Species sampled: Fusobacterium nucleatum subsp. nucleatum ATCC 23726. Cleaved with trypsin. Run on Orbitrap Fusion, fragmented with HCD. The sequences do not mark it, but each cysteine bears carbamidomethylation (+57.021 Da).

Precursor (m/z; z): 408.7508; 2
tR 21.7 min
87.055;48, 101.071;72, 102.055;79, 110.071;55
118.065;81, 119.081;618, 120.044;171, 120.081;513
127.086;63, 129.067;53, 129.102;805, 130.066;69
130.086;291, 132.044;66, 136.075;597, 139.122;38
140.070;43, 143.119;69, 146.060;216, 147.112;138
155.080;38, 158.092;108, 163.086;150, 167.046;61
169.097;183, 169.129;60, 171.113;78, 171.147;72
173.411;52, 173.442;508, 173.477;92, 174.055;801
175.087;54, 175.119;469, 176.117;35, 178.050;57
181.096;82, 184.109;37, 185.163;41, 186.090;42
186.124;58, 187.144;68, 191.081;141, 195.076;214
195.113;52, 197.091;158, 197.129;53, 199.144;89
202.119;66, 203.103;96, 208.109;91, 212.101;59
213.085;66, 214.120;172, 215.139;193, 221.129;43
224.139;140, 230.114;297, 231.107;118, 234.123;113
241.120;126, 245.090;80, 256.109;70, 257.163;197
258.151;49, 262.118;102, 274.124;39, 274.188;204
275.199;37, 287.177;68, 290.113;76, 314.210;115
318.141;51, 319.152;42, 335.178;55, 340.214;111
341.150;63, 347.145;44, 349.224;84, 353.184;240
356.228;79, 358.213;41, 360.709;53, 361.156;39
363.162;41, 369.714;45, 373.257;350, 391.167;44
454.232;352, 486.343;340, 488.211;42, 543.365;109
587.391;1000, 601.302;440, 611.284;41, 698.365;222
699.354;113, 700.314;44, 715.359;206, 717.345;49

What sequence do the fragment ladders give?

The precursor sits at m/z 408.7508 with charge 2+, so the neutral mass is 815.487 Da.

Stepping through the y ions from the C-terminus, beginning from water plus a proton (19.018):
y1 175.119: +156.101 = R
y2 274.188: +99.069 = V
y3 373.257: +99.069 = V
y4 486.343: +113.086 = L/I
y5 587.391: +101.048 = T
End of the y ladder to MH+: 229.10 = maybe Q + T; order not shown

Together the steps give <gap 229.10>TLVVR, with each open stretch written as its mass. Any L could be I.

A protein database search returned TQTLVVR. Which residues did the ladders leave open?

TQ weighs 229.106, for the gap of 229.10.
The peptide's calculated mass is 815.487 Da.

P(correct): 98%
Interpreted peaks:
| m/z | ion |
|---|---|
| 101.071 | immonium Q |
| 158.092 | y1-NH3 |
| 175.119 | y1 |
| 202.119 | a2 |
| 212.101 | b2-H2O |
| 213.085 | b2-NH3 |
| 230.114 | b2 |
| 257.163 | y2-NH3 |
| 274.188 | y2 |
| 314.210 | int TLV |
| 349.224 | y6-H2O(2+) |
| 356.228 | y3-NH3 |
| 373.257 | y3 |
| 486.343 | y4 |
| 587.391 | y5 |